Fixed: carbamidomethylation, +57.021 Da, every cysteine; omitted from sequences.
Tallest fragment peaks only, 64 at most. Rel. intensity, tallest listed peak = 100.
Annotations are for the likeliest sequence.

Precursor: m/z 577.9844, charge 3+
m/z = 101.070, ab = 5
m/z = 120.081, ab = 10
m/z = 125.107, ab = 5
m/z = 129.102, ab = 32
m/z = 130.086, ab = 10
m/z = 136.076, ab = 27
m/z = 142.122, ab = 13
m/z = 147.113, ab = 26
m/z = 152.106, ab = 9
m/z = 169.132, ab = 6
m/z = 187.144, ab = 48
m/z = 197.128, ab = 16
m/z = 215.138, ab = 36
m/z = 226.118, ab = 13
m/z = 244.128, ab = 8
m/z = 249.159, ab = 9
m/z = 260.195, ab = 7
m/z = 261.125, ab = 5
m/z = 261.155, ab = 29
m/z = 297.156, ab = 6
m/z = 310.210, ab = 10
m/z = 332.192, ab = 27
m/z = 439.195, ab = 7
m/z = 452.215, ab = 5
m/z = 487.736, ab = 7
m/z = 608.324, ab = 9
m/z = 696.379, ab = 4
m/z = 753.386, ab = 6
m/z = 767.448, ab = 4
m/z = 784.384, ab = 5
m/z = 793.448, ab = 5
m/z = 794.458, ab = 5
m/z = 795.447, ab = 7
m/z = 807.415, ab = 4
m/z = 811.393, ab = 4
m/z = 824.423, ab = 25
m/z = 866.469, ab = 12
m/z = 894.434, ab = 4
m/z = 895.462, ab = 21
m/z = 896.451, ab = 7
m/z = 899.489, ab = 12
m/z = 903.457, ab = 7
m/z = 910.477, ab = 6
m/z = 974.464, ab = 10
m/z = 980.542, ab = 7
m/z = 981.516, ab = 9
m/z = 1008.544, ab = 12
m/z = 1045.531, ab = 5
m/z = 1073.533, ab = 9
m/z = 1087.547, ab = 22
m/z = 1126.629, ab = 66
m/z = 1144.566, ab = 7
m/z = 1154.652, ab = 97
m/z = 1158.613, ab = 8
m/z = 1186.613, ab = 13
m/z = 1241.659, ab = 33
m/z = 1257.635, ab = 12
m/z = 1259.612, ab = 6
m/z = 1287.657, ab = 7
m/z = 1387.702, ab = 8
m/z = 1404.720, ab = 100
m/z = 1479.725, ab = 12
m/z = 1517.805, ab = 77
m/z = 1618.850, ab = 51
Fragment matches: 147.113 y1 +K | 261.155 y2 +N | 332.192 y3 +A | 899.489 y9 | 1126.629 y11 +AR | 1241.659 y12 +D | 1404.720 y13 +Y | 1517.805 y14 +I | 1618.850 y15 +T | 215.138 b2 +LT | 129.102 y1-H2O | 130.086 y1-NH3 | 244.128 y2-NH3 | 1387.702 y13-NH3 | 197.128 b2-H2O | 310.210 b3-H2O | 187.144 a2 | 866.469 precursor 2+ | 136.076 imm. Y
Possible identities: {"LTIYDARPSVNAVANK": "99%"}
PTMs: none | Elemental formula: C76H126N22O24 | Calculated mass: 1730.9315 Da | Cleavages seen: 9 of 15 | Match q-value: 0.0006

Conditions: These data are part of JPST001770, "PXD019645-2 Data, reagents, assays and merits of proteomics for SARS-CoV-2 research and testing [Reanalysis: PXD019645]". Proteins were digested with trypsin. Acquisition was done on Orbitrap Fusion Lumos.